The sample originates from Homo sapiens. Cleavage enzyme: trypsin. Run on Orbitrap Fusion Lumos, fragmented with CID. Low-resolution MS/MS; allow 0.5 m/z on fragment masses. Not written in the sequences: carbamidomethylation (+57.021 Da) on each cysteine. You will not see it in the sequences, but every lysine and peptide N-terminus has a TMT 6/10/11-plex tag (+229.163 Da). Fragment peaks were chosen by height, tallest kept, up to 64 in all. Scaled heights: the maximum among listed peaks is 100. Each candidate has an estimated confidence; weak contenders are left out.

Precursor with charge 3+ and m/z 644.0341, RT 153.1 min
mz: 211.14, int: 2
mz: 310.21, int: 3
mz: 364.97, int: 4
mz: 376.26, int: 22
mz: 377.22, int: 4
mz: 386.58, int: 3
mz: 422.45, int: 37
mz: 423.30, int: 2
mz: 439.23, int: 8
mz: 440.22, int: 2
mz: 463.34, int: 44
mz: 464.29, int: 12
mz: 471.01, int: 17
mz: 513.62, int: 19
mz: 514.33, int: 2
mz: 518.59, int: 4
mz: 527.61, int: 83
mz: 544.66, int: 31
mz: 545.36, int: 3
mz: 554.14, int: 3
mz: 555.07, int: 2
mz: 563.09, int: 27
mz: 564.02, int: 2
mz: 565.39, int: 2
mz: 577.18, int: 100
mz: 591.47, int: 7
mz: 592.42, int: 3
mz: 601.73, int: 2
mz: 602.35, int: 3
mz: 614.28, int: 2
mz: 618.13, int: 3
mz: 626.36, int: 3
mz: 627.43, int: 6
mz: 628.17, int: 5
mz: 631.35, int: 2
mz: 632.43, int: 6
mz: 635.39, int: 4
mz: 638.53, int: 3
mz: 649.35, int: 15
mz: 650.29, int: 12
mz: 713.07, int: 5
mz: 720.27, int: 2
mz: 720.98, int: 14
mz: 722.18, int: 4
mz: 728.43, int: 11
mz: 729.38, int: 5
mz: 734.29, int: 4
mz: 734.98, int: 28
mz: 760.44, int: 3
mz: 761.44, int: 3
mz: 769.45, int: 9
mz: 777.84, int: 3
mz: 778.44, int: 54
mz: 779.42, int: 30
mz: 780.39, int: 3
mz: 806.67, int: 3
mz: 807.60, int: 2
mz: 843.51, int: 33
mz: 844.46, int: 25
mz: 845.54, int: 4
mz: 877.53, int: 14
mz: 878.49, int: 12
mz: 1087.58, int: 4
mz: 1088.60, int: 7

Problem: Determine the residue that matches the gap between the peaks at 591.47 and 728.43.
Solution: Measured gap 136.96 versus residue mass 137.06: a match to histidine (H).

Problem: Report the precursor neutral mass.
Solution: (m/z − 1.00728) × 3 = 1929.080 Da.

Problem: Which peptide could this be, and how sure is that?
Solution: TFLHDPLVEWSK 0.99

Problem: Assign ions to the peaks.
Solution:
577.18  b8++
527.61  b7++
778.44  y4
463.34  y2
422.45  b5++
843.51  b5
544.66  y7++
779.42  y4 13C
376.26  y1
471.01  b6++
649.35  y3
877.53  y5
464.29  y2 13C
728.43  b4
439.23  y5++
591.47  b3
729.38  b4 13C
377.22  y1 13C
1087.58  y7
760.44  y4-H2O
777.84  b11++
592.42  b3 13C
631.35  y3-H2O

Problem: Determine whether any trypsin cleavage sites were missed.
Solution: There are none.

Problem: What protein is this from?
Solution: Serine/threonine-protein kinase ATR (ATR, Q13535), residues 2556 to 2567.

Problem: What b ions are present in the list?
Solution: b3, b4, b5, b6, b7, b8 and b11.

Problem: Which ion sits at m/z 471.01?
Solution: Assignment for m/z 471.01: b6++, i.e. the first 6 residues (TFLHDP), charge 2+.